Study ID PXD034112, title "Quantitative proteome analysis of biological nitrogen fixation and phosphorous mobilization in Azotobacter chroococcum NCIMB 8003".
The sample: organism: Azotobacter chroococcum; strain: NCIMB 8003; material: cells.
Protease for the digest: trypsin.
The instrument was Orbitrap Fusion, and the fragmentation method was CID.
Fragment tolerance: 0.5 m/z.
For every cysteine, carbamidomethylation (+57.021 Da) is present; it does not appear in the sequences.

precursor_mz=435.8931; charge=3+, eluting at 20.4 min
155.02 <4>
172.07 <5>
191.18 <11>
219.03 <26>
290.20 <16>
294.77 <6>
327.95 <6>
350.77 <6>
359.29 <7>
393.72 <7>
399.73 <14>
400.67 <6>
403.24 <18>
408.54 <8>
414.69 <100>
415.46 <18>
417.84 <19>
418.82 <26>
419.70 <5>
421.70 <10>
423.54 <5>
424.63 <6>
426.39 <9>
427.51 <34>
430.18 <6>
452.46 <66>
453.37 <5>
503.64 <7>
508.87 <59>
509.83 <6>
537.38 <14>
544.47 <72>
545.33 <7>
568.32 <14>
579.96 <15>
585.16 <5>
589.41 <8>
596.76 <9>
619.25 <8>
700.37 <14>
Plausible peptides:
1. M(+15.99)AALGEENAKAGK, 0.99
Formula: C53H92N16O20S
Cleavages seen: 5 of 12
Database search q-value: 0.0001
Order not shown by the fragments: L4-E6, N8-K13
Peak annotations: a2 = 191.18; b2 = 219.03; b3 = 290.20; y6^2 = 294.77; y7^2 = 359.29; y4 or b4 = 403.24; y9^2 or b9^2 = 452.46; y10^2 = 508.87; y11^2 = 544.47; y12^2 = 579.96; b6 = 589.41; b7-18 or y7-17 = 700.37